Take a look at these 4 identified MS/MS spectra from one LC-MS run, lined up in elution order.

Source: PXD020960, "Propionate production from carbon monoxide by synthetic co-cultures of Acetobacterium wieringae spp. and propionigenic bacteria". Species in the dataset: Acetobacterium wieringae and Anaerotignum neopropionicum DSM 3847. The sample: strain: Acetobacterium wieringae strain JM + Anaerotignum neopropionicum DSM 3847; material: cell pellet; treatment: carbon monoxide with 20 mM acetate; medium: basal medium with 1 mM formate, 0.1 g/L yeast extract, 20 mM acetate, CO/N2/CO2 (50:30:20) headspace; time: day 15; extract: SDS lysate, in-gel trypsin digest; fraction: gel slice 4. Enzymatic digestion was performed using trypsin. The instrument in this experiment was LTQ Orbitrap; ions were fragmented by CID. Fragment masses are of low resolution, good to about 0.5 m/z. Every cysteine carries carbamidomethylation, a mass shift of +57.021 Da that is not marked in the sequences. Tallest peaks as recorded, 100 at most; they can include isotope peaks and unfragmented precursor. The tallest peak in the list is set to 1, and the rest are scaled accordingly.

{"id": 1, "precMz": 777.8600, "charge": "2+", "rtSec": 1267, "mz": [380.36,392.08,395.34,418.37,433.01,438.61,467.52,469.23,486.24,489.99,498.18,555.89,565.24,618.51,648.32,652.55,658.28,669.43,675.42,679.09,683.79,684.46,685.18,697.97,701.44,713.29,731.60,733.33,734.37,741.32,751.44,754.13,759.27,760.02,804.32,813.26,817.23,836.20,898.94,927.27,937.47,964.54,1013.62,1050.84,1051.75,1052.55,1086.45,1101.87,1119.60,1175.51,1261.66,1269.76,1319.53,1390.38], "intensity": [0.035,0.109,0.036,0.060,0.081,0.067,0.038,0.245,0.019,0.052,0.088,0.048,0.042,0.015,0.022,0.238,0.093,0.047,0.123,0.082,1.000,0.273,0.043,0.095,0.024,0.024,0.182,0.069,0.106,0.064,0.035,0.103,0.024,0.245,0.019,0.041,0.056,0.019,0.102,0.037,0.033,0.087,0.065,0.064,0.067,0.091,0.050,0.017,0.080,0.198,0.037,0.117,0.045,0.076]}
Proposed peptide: STPFASQM(ox)AAEEAAK
P(correct): 98%
Cleavages seen: 7 of 14
Annotation: 418.37 (y4); 618.51 (y6 +AE); 964.54 (y9 +QM(ox)A); 1051.75 (y10 +S); 1269.76 (y12 +FA); 683.79 (y13²⁺ +P); 734.37 (y14²⁺ +T); 937.47 (b9); 486.24 (b5-H2O); 701.44 (b7-H2O); 1119.60 (b11-H2O); 1319.53 (b13-H2O)

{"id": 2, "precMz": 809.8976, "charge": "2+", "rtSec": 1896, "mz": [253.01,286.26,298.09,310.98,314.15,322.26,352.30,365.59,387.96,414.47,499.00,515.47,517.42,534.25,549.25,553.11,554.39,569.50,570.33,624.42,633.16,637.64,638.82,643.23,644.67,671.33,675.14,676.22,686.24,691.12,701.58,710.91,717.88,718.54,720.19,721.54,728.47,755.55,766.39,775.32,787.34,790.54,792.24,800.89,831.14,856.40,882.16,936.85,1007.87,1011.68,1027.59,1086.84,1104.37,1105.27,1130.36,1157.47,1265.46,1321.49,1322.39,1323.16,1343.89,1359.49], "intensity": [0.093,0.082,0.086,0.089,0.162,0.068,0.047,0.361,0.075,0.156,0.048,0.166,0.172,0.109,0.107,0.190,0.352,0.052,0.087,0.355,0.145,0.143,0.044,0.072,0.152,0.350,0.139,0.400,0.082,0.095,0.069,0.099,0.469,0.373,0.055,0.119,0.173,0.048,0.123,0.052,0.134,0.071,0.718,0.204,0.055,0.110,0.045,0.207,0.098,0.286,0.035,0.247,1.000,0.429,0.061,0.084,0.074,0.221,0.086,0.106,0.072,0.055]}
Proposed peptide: IALGCPAMEGETLEK
P(correct): 95%
Cleavages seen: 4 of 14
Annotation: 676.22 (y6); 1104.37 (y10); 1321.49 (y12 +GC); 717.88 (y13²⁺ +L); 298.09 (b3 +IAL); 787.34 (y7-H2O); 800.89 (prec-H2O²⁺); 1105.27 (y10 isotope); 1322.39 (y12 isotope)

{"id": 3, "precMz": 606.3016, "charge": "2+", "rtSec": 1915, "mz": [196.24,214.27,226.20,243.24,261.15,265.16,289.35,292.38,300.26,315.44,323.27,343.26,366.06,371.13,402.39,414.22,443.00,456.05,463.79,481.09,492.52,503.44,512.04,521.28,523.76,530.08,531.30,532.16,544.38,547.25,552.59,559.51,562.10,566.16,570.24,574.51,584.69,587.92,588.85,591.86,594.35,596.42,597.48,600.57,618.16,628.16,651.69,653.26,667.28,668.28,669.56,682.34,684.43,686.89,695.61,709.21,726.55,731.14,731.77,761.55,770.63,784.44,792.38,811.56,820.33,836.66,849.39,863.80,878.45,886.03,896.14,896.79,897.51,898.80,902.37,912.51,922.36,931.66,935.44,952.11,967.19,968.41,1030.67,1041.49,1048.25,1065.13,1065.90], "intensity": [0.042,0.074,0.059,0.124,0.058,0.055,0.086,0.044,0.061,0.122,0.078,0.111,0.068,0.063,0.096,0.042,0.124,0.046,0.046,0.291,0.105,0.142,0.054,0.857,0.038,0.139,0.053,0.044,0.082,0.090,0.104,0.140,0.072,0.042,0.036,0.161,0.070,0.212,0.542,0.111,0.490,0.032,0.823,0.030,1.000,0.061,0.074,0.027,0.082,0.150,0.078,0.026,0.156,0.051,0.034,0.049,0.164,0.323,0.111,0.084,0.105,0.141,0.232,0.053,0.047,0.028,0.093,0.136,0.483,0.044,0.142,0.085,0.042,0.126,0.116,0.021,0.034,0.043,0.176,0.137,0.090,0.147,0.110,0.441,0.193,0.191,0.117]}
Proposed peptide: GLYM(ox)LDNELK
P(correct): 90%
Cleavages seen: 6 of 9
Annotation: 618.16 (y5); 731.14 (y6 +L); 366.06 (y6²⁺); 878.45 (y7 +M(ox)); 1041.49 (y8 +Y); 521.28 (y8²⁺); 481.09 (b4); 594.35 (b5 +L); 709.21 (b6 +D); 952.11 (b8 +NE); 371.13 (y3-H2O); 566.16 (a5); 597.48 (prec-H2O²⁺)

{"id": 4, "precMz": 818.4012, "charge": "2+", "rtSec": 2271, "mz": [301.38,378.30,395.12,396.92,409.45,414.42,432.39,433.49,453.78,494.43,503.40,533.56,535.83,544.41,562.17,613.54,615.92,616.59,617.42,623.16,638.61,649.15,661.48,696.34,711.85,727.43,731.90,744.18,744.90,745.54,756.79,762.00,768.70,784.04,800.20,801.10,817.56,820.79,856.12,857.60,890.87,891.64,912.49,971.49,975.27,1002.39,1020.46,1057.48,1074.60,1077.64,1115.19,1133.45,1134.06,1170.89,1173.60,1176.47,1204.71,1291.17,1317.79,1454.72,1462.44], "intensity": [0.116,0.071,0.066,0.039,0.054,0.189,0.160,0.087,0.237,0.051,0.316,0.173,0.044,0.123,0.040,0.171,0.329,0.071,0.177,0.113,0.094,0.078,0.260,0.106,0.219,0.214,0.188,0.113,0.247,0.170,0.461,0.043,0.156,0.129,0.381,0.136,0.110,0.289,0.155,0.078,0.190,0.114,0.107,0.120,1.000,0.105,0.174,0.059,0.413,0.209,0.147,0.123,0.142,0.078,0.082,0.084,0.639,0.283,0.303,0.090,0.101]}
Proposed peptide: AFEDVVTEELANNGK
P(correct): 99%
Cleavages seen: 7 of 14
Annotation: 432.39 (y4); 503.40 (y5 +A); 616.59 (y6 +L); 745.54 (y7 +E); 975.27 (y9 +TE); 1074.60 (y10 +V); 1173.60 (y11 +V); 562.17 (b5); 661.48 (b6 +V); 1020.46 (b9 +TEE); 1133.45 (b10 +L); 1204.71 (b11 +A); 414.42 (y4-H2O); 727.43 (y7-H2O); 857.60 (y8-NH3); 1057.48 (y10-NH3); 544.41 (b5-H2O); 1002.39 (b9-H2O)